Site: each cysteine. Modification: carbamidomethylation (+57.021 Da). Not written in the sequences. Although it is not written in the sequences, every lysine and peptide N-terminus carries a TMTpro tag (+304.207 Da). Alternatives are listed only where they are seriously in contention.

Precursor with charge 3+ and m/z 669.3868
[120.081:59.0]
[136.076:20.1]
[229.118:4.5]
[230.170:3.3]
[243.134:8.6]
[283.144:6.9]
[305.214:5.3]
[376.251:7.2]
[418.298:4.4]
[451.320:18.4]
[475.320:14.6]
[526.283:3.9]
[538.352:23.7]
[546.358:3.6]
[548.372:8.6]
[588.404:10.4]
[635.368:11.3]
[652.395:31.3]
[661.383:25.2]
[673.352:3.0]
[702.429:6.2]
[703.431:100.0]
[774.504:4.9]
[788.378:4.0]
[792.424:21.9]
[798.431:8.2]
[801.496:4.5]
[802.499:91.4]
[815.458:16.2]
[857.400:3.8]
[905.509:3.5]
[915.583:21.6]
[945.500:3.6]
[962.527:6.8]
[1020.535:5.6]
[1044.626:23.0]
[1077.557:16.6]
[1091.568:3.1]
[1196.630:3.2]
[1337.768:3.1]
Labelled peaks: 120.081 immonium F; 136.076 immonium Y; 229.118 internal-LD; 243.134 internal-LE; 305.214 cleaved tag; 376.251 b1; 451.320 y1; 475.320 b2; 538.352 y2; 588.404 b3; 635.368 y3-17; 652.395 y3; 703.431 b4; 774.504 a5; 798.431 y4-17; 802.499 b5; 815.458 y4; 915.583 b6; 945.500 y5-17; 962.527 y5; 1044.626 b7; 1091.568 y6
Proposed sequence: AVLDVLEFYNSK (99%)
Elemental formula: C81[13C]14H150N16[15N]4O26
Calculated mass: 2005.1381 Da
Intensity explained: 79%
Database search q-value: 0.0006
Protein match: Serine/threonine-protein kinase PAK 1 (Pak1, P35465)
Position in protein: 123-134
Species: Rattus norvegicus
Precursor neutral mass: 2005.139 Da

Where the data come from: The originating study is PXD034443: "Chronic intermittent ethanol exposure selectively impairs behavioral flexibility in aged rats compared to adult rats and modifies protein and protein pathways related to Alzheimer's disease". Biological source: Rattus norvegicus. Recorded for this sample: material: hippocampus; time: aged (70 weeks old at start); tmt mix: ethanol gavage and water gavage rats; fraction: 13. Enzyme: trypsin. Instrument: Q Exactive HF.